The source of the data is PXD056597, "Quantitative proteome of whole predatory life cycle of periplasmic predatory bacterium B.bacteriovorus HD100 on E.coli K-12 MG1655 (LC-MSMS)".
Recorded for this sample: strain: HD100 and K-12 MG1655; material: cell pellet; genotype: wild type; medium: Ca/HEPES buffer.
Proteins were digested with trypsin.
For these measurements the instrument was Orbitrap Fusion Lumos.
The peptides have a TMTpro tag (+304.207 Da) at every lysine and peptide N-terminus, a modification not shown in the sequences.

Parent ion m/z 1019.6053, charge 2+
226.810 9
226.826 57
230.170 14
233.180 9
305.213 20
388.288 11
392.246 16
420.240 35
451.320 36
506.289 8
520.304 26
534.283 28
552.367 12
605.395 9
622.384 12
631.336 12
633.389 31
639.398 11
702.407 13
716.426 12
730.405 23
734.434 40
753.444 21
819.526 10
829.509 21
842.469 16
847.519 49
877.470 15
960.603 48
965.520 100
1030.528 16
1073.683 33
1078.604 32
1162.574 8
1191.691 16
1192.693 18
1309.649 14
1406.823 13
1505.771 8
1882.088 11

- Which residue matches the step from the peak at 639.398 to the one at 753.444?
  The step is 114.046; asparagine (N) has residue mass 114.043 and matches it.

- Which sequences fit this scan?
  {"SQITIILPDNSTK": "near certain"}

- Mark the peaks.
  y1+ at 451.320, y2+ at 552.367, y3+ at 639.398, y4+ at 753.444, y6+ at 965.520, y7+ at 1078.604, y8+ at 1191.691, b1+ at 392.246, b2+ at 520.304, b3+ at 633.389, b4+ at 734.434, b5+ at 847.519, b6+ at 960.603, b7+ at 1073.683, b4-H2O+ at 716.426, b5-H2O+ at 829.509, a3+ at 605.395, a5+ at 819.526, tag ion at 305.213, y8+ isotope at 1192.693
Apparently also in the isolation window: DNPVFMGMGYGNK (2+), giving b2+ at 534.283, y3+ at 622.384, b3+ at 631.336, b4+ at 730.405, y5+ at 842.469, b5+ at 877.470, y7+ at 1030.528